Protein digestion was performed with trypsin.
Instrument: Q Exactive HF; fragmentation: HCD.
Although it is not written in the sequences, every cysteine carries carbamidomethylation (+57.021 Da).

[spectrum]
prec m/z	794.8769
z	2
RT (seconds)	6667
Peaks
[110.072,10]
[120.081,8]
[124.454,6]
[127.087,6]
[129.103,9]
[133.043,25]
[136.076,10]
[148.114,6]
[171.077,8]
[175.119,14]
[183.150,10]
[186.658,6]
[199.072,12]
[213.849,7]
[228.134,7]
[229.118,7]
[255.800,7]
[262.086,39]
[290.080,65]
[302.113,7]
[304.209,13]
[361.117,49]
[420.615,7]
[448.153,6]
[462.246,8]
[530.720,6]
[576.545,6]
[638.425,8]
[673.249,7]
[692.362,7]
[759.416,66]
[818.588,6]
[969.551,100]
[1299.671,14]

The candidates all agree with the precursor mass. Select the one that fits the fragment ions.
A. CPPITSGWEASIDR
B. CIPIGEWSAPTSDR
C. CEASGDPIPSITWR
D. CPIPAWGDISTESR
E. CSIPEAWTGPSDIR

C, that is, CEASGDPIPSITWR. The b and y ion matches total 1 for A, 1 for B, 8 for C, 2 for D and 1 for E.

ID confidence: 0.99
What each peak is: a1 at 133.043; y1 at 175.119; a2 at 262.086; b2 at 290.080; b3 at 361.117; b4 at 448.153; y3 at 462.246; y6 at 759.416; y8 at 969.551; y12 at 1299.671